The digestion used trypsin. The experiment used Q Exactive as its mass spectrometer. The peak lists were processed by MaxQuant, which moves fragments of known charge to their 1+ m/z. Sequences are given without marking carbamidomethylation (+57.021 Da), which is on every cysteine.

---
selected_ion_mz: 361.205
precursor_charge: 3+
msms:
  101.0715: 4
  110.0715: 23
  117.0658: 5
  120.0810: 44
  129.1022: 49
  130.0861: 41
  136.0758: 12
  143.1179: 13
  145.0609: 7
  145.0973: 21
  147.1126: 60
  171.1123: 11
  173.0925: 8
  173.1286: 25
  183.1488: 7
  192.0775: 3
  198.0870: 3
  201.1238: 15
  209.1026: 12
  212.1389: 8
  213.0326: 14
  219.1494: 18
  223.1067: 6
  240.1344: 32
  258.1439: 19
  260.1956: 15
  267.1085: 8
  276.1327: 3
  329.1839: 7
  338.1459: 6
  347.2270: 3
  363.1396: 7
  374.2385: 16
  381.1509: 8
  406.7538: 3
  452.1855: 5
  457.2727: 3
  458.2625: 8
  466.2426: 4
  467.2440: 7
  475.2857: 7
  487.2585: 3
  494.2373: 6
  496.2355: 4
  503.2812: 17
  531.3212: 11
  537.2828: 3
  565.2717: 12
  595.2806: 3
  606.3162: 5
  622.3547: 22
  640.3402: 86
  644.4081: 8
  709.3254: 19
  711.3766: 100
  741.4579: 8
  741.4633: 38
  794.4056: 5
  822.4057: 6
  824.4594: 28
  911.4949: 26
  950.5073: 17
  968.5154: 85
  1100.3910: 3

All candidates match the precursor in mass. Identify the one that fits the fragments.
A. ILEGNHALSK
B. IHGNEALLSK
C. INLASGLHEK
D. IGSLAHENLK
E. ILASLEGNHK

IGSLAHENLK, candidate D.

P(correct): 99%
Interpreted peaks:
- y(1), 147.1126
- y(2), 260.1956
- y(3), 374.2385
- y(4), 503.2812
- y(5), 640.3402
- y(6), 711.3766
- y(7), 824.4594
- y(8), 911.4949
- y(9), 968.5154
- b(2), 171.1123
- b(3), 258.1439
- b(8), 822.4057
- y(1)-H2O, 129.1022
- y(1)-NH3, 130.0861
- y(9)-H2O, 950.5073
- b(3)-H2O, 240.1344
- a(2), 143.1179
- internal GS-CO, 117.0658
- internal GS, 145.0609
- internal SL-CO, 173.1286
- internal SL, 201.1238
- internal AH, 209.1026
- internal HE, 267.1085
- internal GSLA, 329.1839
- internal AHE, 338.1459
- internal HEN-H2O, 363.1396
- internal HEN, 381.1509
- internal AHEN, 452.1855
- internal HENL, 494.2373
- H immonium, 110.0715